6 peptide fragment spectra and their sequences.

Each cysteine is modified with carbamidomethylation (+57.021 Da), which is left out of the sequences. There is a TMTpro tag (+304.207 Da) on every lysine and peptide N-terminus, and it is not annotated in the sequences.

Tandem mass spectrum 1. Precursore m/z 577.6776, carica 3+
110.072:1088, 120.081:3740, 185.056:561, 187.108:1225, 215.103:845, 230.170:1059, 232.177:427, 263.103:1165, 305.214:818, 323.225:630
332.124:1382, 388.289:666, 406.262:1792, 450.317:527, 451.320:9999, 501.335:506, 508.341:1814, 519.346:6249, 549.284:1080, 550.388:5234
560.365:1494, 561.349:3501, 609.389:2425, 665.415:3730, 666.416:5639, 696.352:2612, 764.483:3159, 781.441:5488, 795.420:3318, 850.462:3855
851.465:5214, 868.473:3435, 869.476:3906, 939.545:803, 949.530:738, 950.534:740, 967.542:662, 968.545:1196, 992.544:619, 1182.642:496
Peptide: TIFDSVVDVK
ID confidence: very strong, 99%
Also possible: nothing close
Cleavages seen: 9 of 9
Identified fragments: 120.081 (imm F) | 187.108 (internal-SV) | 215.103 (internal-VD) | 263.103 (internal-FD) | 305.214 (tag ion) | 406.262 (b1) | 451.320 (y1) | 501.335 (b2-H2O) | 519.346 (b2) | 550.388 (y2) | 665.415 (y3) | 666.416 (b3) | 764.483 (y4) | 781.441 (b4) | 850.462 (b5-H2O) | 868.473 (b5) | 939.545 (a6) | 949.530 (b6-H2O) | 950.534 (b6-H2O iso1) | 967.542 (b6)

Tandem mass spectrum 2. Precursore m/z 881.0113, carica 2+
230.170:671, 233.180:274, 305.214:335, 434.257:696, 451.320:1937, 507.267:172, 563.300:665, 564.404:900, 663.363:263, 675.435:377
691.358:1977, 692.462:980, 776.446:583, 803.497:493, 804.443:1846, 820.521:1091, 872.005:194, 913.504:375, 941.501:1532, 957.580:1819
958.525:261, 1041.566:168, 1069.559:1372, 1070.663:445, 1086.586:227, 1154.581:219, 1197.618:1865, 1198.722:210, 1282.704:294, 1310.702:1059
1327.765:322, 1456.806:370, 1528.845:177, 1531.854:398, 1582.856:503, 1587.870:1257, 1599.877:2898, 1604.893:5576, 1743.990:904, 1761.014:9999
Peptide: EEQIHQQIK
ID confidence: very strong, 99%
Also possible: nothing close
Cleavages seen: 8 of 8
Identified fragments: 305.214 (tag ion) | 434.257 (b1) | 451.320 (y1) | 507.267 (internal-QIHQ) | 563.300 (b2) | 564.404 (y2) | 663.363 (a3) | 675.435 (y3-NH3) | 691.358 (b3) | 692.462 (y3) | 776.446 (a4) | 803.497 (y4-NH3) | 804.443 (b4) | 820.521 (y4) | 872.005 (p-H2O++) | 913.504 (a5) | 941.501 (b5) | 957.580 (y5) | 1041.566 (a6) | 1069.559 (b6) | 1070.663 (y6) | 1197.618 (b7) | 1198.722 (y7) | 1282.704 (a8) | 1310.702 (b8) | 1327.765 (y8) | 1761.014 (p)

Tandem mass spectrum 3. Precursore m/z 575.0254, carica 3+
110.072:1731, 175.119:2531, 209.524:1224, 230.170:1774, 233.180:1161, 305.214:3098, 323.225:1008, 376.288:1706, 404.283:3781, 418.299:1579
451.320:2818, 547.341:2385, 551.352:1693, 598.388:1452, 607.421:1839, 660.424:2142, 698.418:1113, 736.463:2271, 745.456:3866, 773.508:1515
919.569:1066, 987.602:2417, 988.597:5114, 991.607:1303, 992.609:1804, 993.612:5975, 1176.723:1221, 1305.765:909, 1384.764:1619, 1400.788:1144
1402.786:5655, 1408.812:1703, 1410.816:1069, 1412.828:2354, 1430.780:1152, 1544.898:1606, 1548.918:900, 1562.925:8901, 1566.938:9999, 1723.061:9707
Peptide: LELLVDEKR
ID confidence: very strong, 99%
Also possible: nothing close
Cleavages seen: 7 of 8
Identified fragments: 175.119 (y1) | 305.214 (tag ion) | 418.299 (b1) | 547.341 (b2) | 607.421 (y2) | 660.424 (b3) | 736.463 (y3) | 773.508 (b4) | 987.602 (b6) | 1176.723 (y7) | 1305.765 (y8) | 1723.061 (p)

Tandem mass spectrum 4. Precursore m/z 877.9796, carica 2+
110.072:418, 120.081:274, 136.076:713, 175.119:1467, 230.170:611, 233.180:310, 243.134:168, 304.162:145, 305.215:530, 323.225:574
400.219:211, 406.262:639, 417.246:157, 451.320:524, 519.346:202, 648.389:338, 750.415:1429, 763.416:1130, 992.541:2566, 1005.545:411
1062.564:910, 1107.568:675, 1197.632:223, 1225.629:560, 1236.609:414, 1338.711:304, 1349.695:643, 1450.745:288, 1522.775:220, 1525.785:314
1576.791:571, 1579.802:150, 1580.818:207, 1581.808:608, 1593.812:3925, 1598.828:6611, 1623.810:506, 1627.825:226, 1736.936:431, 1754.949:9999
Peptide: TLEDLEGYILER
ID confidence: very strong, 99%
Also possible: nothing close
Cleavages seen: 10 of 11
Identified fragments: 136.076 (imm Y) | 175.119 (y1) | 304.162 (y2) | 305.215 (tag ion) | 400.219 (y3-NH3) | 406.262 (b1) | 417.246 (y3) | 519.346 (b2) | 648.389 (b3) | 750.415 (y6) | 763.416 (b4) | 992.541 (y8) | 1005.545 (b6) | 1062.564 (b7) | 1107.568 (y9) | 1197.632 (a8) | 1225.629 (b8) | 1236.609 (y10) | 1338.711 (b9) | 1349.695 (y11) | 1754.949 (p)

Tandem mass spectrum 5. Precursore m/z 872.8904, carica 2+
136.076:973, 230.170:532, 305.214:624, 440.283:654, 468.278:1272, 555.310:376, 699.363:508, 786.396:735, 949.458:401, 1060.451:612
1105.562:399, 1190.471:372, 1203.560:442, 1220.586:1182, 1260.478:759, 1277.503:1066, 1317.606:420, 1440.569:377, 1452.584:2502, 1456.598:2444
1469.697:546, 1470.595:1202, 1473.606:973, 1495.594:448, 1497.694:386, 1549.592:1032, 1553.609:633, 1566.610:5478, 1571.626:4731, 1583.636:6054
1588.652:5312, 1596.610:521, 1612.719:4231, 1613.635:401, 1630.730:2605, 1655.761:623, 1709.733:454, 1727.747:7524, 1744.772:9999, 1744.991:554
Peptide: YSGSSYRDNYDN
ID confidence: very strong, 99%
Also possible: nothing close
Cleavages seen: 9 of 11
Identified fragments: 136.076 (imm Y) | 305.214 (tag ion) | 440.283 (a1) | 468.278 (b1) | 555.310 (b2) | 699.363 (b4) | 786.396 (b5) | 949.458 (b6) | 1105.562 (b7) | 1190.471 (y10) | 1203.560 (b8-NH3) | 1220.586 (b8) | 1260.478 (y11-NH3) | 1277.503 (y11) | 1317.606 (b9-NH3) | 1469.697 (a10) | 1497.694 (b10) | 1612.719 (b11) | 1744.772 (p)

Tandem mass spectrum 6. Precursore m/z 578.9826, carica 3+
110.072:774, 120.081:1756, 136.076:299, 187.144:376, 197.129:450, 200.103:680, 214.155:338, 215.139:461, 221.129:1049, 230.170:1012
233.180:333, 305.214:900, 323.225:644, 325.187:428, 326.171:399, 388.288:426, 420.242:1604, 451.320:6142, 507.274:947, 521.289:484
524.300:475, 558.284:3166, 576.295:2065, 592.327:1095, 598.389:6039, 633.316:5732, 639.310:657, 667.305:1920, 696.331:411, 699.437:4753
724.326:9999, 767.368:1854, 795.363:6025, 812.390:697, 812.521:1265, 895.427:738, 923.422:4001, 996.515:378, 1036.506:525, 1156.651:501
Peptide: DSCGAQLTFK
ID confidence: very strong, 99%
Also possible: nothing close
Cleavages seen: 9 of 9
Identified fragments: 120.081 (imm F) | 187.144 (internal-LT-CO) | 197.129 (internal-LT-H2O) | 200.103 (internal-AQ) | 215.139 (internal-LT) | 305.214 (tag ion) | 420.242 (b1) | 451.320 (y1) | 507.274 (b2) | 598.389 (y2) | 639.310 (a3) | 667.305 (b3) | 696.331 (a4) | 699.437 (y3) | 724.326 (b4) | 767.368 (a5) | 795.363 (b5) | 812.521 (y4) | 895.427 (a6) | 923.422 (b6) | 1036.506 (b7)

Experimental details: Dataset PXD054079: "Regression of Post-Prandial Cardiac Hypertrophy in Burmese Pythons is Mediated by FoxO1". Source species: Python bivittatus. The study asks how post-prandial cardiac hypertrophy in Burmese pythons regresses during fasting after a meal. Python ventricular tissue from several feeding timepoints (2 pythons per timepoint, 2 preparations per ventricle) was profiled by TMT-based proteomics alongside transcriptomics, and FoxO1 function was tested in cultured cardiomyocytes treated with post-fed python plasma. The peptides result from digestion with trypsin. Which instrument? Q Exactive HF-X. Multiply charged fragments may be listed at their singly charged m/z, since the data were charge-deconvoluted.